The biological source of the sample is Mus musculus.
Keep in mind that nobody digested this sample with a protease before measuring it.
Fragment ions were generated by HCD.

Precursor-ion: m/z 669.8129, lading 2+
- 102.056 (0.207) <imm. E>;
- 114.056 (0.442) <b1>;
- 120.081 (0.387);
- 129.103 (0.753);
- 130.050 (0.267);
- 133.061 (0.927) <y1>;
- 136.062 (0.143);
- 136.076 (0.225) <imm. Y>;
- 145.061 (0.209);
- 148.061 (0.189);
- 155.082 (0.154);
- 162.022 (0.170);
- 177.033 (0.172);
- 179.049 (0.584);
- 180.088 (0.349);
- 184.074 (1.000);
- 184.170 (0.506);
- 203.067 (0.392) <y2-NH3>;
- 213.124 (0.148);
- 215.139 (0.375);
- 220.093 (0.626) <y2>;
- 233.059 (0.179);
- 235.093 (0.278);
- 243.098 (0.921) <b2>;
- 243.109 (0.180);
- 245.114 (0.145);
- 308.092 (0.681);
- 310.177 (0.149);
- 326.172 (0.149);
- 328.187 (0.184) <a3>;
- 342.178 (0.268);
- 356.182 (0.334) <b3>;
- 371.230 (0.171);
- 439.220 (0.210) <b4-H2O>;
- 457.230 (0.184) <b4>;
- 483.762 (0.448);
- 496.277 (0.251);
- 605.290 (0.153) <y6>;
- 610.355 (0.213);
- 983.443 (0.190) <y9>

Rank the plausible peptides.
1. [Acetyl]-AELTNYKDAASN 0.99